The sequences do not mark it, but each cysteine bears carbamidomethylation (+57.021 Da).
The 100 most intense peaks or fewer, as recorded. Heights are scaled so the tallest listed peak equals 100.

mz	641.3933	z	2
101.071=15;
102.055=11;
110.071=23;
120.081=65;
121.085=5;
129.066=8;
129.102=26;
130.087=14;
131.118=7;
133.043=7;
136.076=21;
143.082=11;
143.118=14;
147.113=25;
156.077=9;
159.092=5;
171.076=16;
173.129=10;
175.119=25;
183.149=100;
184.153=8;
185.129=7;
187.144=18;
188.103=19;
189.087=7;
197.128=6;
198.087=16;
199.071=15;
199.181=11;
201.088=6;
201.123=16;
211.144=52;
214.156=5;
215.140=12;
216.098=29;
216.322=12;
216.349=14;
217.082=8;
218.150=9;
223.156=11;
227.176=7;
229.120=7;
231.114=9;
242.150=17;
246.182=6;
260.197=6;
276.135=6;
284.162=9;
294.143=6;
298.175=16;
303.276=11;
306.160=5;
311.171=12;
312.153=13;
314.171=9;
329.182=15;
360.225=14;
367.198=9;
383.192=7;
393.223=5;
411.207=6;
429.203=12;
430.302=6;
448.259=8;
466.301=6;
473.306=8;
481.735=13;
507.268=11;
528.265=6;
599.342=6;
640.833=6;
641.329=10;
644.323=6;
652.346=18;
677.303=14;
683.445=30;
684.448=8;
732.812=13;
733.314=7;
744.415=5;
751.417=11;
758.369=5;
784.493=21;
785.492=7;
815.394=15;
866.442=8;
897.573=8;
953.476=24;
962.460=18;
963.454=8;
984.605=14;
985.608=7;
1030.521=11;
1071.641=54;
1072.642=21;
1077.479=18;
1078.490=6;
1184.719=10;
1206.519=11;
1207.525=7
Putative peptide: PLSSLTPLIAAAK - 0.99
Mods: none; Matched intensity: 36%; Protein's organism: Homo sapiens; Measured neutral mass: 1280.772 Da; Residues whose order the peaks leave open: P7-L8
Fragment annotation:
y1-H2O 129.102
y1-NH3 130.087
y1 147.113
a2 183.149
a2 13C 184.153
y2-NH3 201.123
b2 211.144
y2 218.150
b3 298.175
y4 360.225
b4-H2O 367.198
internal PLIAA 466.301
y5 473.306
b6 599.342
y7 683.445
y7 13C 684.448
y8 784.493
y8 13C 785.492
y9 897.573
y10 984.605
y10 13C 985.608
y11 1071.641
y11 13C 1072.642
y12 1184.719

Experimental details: The sample material stems from Homo sapiens. Conditions of this sample: material: brain tissue; clinical group: control. The protease here was trypsin. For these measurements the instrument was Q Exactive HF and fragmentation was done by HCD.